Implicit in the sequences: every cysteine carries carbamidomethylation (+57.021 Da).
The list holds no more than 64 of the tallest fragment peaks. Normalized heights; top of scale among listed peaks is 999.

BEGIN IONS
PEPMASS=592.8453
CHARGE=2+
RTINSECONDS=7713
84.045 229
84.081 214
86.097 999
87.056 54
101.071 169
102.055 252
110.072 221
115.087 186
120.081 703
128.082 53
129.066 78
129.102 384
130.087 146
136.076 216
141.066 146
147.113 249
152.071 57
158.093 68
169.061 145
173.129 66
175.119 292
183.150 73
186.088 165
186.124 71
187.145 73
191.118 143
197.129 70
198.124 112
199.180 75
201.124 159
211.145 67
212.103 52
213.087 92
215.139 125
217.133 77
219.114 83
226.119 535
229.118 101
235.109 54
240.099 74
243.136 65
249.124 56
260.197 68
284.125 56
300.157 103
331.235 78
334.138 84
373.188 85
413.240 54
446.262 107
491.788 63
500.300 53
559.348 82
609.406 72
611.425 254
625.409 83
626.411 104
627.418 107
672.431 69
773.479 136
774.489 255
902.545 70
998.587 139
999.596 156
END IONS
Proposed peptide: ANPQFP(+15.99)ILIR
Chance of being right: 70%
Close rivals: n/a
Assigned peaks: 175.12 y_1, 627.42 y_5, 774.49 y_6, 902.55 y_7, 999.60 y_8, 500.30 y_8^2, 186.09 b_2, 491.79 y_8-NH3^2, 169.06 b_2-NH3, 158.09 a_2, 373.19 int. PQF, 84.05 immonium Q-NH3, 86.10 immonium L/I, 87.06 immonium N, 101.07 immonium Q, 120.08 immonium F

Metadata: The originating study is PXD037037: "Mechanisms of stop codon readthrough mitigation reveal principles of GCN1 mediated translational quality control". The study's record names Caenorhabditis elegans and Homo sapiens. The protease used was trypsin. The measurements used Q Exactive HF as the mass spectrometer and HCD for fragmentation.